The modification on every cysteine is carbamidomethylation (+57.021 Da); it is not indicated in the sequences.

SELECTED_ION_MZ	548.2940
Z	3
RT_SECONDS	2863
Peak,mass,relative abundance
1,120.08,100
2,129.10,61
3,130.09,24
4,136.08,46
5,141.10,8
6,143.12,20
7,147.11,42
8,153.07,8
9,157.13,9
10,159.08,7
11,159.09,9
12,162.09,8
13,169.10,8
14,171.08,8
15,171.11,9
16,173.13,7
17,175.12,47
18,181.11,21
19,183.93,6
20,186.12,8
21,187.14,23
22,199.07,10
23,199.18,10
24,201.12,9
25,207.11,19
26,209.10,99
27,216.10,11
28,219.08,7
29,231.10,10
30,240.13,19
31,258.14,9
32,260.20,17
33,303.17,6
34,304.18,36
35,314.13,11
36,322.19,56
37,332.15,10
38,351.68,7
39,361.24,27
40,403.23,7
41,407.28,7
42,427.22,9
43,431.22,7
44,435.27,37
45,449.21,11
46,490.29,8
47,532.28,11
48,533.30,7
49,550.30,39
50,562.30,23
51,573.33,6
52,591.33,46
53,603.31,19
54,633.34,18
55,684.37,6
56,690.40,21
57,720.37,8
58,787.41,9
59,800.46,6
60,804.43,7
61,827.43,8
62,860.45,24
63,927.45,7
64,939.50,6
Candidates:
1) HALLDTSTNVTETLK, probability 0.99
Modified residues: none; Precursor error: +1.7 ppm; Intensity explained: 54%; Bonds covered: 11 of 14; Protein: Apolipoprotein A1/A4/E domain-containing protein (SAMN04488557_3734, A0A1I7NVF7)
Peak annotations:
209.10  b2
129.10  y1-H2O
322.19  b3
591.33  y5
147.11  y1
550.30  b5
435.27  b4
304.18  b3-H2O
361.24  y3
130.09  y1-NH3
181.11  a2
690.40  y6
633.34  b6-H2O
260.20  y2
314.13  internal TET-H2O
216.10  internal TN
532.28  b5-H2O
332.15  internal TET
231.10  internal TE
787.41  y7-NH3
201.12  internal VT
490.29  y4
720.37  b7-H2O
804.43  y7
173.13  internal VT-CO
407.28  a4
573.33  y5-H2O

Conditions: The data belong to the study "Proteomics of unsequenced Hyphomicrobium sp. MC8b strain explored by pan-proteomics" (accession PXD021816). Taxon: Hyphomicrobium sp. MC8b. Sample details: strain: MC8b; material: cells; medium: mineral minimal medium; time: exponential phase; genome: PRJEB40967. Proteolysis: trypsin. Acquisition instrument: Q Exactive HF.